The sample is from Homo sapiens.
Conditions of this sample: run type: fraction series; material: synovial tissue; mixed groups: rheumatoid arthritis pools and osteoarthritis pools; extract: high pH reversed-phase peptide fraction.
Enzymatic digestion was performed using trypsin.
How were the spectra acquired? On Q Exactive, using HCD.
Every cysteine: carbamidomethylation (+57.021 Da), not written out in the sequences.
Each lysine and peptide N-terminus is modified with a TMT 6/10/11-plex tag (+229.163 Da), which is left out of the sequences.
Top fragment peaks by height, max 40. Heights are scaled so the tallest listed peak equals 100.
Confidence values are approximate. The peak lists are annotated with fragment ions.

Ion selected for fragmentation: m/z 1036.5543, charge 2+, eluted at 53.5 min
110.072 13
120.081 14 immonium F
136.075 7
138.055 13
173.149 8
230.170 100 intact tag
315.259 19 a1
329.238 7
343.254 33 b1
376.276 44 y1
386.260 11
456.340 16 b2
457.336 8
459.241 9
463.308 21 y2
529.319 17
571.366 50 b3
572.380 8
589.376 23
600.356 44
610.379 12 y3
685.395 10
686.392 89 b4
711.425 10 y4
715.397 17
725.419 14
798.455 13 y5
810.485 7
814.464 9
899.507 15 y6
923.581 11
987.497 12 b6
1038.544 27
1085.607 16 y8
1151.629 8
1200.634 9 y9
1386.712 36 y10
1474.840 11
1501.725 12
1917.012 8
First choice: LLDN(+0.98)WDSVTSTFSK (very high, 99%)
Mods: deamidation on N4
Monoisotopic mass: 2071.0879 Da
Bond coverage: 12 of 13
Source protein: Apolipoprotein A-I (APOA1, P02647)
Species: Homo sapiens
Observed mass: 2071.094 Da
Residues the ladder does not order: S7-V8